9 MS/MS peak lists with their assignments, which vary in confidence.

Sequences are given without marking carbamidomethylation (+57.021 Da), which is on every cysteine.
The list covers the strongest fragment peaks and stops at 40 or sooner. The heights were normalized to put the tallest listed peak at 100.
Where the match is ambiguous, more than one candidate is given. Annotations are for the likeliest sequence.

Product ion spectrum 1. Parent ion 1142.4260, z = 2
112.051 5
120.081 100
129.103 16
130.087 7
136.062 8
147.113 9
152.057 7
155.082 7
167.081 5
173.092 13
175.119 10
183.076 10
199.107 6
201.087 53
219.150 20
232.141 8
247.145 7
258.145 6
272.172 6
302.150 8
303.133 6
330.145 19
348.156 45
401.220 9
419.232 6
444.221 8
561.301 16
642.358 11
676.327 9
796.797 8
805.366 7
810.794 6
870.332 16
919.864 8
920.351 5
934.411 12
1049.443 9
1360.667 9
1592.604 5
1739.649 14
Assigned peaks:
mz,ion
147.113,y1
561.301,y4
676.327,y5
805.366,y6
934.411,y7
1049.443,y8
201.087,b2
348.156,b3
129.103,y1-18
130.087,y1-17
258.145,y2-18
796.797,y13-98^2
1739.649,y14-98
870.332,y14-98^2
919.864,y15-98^2
183.076,b2-18
330.145,b3-18
173.092,a2
219.150,internal-FV-28
247.145,internal-FV
120.081,F immonium
Best candidate: EAFVFS(ph)DDEDDEEDREEK
P(correct): 99%
Alternative assignments: none
Backbone bonds with an ion: 8 of 17
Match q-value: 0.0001
From protein: Nucleolar protein 2 (NCU02511, Q7SHV1)

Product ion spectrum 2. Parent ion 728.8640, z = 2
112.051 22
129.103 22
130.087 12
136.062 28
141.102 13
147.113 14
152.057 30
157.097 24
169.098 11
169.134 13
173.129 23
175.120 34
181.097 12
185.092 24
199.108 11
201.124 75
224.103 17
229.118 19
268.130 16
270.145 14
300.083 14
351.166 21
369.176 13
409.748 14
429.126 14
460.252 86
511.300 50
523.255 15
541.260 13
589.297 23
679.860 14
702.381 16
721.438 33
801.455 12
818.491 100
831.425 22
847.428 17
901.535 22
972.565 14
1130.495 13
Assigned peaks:
mz,ion
175.120,y1
511.300,y5
721.438,y7
818.491,y8
409.748,y8^2
185.092,b2
901.535,y9-98
972.565,y10-98
268.130,b3-18
369.176,b4-18
541.260,b6-98
157.097,a2
Best candidate: SPTTAT(ph)PPLPPAAR
P(correct): 98%
Alternative assignments: none
Backbone bonds with an ion: 5 of 13
From protein: EF hand domain-containing protein (NCU09469, Q7SC12)

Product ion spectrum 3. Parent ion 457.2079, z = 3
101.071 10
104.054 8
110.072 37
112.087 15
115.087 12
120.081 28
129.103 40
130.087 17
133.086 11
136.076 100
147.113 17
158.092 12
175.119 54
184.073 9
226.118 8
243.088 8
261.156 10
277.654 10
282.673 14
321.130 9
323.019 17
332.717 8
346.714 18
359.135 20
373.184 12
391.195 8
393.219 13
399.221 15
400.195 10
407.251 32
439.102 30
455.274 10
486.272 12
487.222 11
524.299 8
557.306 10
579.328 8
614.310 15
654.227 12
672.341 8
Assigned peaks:
mz,ion
175.119,y1
400.195,b4
487.222,b5
158.092,y1-17
373.184,y3-98
486.272,y4-98
557.306,y5-98
672.341,y6-98
393.219,y7-98^2
112.087,R-17 immonium
Best candidate: GRADSLDALS(ph)ER
P(correct): 95%
Alternative assignments: none
Backbone bonds with an ion: 3 of 11
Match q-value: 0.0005
From protein: Ribosome quality control complex subunit 2 (NCU09191, Q1K6E8)

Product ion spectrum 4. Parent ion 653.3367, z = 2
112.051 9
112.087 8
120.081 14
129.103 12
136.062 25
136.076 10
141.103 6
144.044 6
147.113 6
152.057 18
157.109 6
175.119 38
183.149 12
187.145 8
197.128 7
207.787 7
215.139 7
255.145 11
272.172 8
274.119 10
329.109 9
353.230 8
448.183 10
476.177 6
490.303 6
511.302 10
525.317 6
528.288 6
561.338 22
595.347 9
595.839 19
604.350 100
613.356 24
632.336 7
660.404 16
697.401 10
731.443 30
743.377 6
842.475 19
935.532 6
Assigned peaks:
mz,ion
175.119,y1
272.172,y2
157.109,y1-18
255.145,y2-17
353.230,b3-98
604.350,parent-98^2
112.087,R-17 immonium
Best candidate: RLT(ph)ISTGPGAPR
P(correct): 45%
Alternative assignments: RLTIS(ph)TGPGAPR 25%; RLTIST(ph)GPGAPR 15%
From protein: Uncharacterized protein (NCU06509, U9W4K9)

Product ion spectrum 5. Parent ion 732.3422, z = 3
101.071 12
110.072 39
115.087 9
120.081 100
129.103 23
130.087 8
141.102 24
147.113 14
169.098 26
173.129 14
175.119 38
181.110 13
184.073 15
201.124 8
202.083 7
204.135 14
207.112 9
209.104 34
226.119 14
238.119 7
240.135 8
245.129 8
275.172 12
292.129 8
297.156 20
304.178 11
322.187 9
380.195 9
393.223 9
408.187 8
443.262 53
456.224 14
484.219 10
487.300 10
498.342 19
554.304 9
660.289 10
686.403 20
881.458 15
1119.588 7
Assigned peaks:
mz,ion
147.113,y1
204.135,y2
275.172,y3
443.262,y5
129.103,y1-18
130.087,y1-17
554.304,y6-17
101.071,a1
240.135,internal-PAA
292.129,internal-FSG
297.156,internal-QPA
120.081,F immonium
Best candidate: QFGS(ph)VSSVNSFSGFLQPAAGK
P(correct): 15%
Alternative assignments: QFGSVSSVNSFS(ph)GFLQPAAGK 15%; QFGSVS(ph)SVNSFSGFLQPAAGK 10%; QFGSVSS(ph)VNSFSGFLQPAAGK 10%; anything else 50%

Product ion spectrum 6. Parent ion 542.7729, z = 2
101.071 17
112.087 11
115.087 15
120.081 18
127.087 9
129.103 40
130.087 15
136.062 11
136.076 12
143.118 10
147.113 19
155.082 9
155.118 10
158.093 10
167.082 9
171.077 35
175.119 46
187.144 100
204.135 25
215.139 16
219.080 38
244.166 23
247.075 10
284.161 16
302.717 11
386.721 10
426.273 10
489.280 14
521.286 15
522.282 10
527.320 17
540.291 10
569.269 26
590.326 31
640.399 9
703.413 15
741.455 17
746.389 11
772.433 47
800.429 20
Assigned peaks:
mz,ion
175.119,y1
489.280,y4
590.326,y5
703.413,y6
215.139,b2
158.093,y1-17
772.433,y7-98
386.721,y7-98^2
284.161,b3-98
187.144,a2
112.087,R-17 immonium
Best candidate: TLS(ph)LTNSIR
P(correct): 99%
Alternative assignments: none
Backbone bonds with an ion: 5 of 8
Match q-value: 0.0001
From protein: Nuclear migration protein (NCU03621, Q1K7R2)

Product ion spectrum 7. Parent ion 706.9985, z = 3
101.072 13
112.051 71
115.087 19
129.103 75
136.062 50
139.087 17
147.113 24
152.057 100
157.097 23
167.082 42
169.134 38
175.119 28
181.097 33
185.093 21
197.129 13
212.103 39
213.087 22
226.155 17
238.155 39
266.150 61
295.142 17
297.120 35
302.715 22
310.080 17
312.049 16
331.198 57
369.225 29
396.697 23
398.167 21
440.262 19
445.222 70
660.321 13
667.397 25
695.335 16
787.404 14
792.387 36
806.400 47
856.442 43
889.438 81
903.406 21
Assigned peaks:
mz,ion
175.119,y1
695.335,y7
792.387,y8
396.697,y8^2
889.438,y9
445.222,y9^2
226.155,b2
903.406,b8
398.167,internal-EGPN
Best candidate: KPS(ph)IEGPNPTEPPSTSASSR
P(correct): 70%
Alternative assignments: KPSIEGPNPT(ph)EPPSTSASSR 15%
From protein: ATP-binding cassette transporter (NCU10009, Q7S0J7)

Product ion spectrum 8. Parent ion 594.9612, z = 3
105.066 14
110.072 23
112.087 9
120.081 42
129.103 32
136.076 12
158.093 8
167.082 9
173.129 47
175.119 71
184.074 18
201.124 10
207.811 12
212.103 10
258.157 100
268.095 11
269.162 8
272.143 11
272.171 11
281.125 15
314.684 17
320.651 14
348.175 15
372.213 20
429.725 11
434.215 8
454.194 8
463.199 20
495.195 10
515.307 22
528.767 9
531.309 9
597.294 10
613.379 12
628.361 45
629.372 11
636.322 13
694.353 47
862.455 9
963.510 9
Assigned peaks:
mz,ion
175.119,y1
272.171,y2
531.309,y4
628.361,y5
314.684,y5^2
862.455,y7
963.510,y8
201.124,b2
158.093,y1-17
173.129,a2
463.199,internal-SFPM
112.087,R-17 immonium
120.081,F immonium
Best candidate: SIS(ph)PNLQTSFPMKPR
P(correct): 95%
Alternative assignments: none
Backbone bonds with an ion: 7 of 14
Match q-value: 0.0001
From protein: Rab-GAP TBC domain-containing protein (NCU02211, Q7S461)

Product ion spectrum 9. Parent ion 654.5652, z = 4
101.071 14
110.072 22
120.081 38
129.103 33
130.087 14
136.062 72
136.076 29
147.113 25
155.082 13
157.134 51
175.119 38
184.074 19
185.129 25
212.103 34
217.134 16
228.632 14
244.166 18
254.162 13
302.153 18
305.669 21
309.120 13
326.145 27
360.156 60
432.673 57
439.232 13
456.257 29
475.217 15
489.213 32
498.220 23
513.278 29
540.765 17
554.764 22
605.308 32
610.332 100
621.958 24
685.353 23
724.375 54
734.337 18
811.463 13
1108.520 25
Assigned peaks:
mz,ion
175.119,y1
456.257,y4
228.632,y4^2
513.278,y5
610.332,y6
305.669,y6^2
724.375,y7
498.220,b8^2
1108.520,b9
554.764,b9^2
734.337,b12^2
439.232,y4-17
432.673,b7-18^2
489.213,b8-18^2
685.353,b12-98^2
155.082,internal-PG
212.103,internal-PN
326.145,internal-PNN
360.156,internal-PFD
120.081,F immonium
Best candidate: DRRDS(ph)ATLIPFDPNNVNPGPPSR
P(correct): 55%
Alternative assignments: DRRDSAT(ph)LIPFDPNNVNPGPPSR 30%
From protein: Uncharacterized protein (NCU08420, Q7SBY8)

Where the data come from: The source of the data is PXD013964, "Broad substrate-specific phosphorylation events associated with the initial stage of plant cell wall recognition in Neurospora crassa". The analysed material came from Neurospora crassa. Enzyme used for proteolysis: trypsin. The peptides were measured on Q Exactive.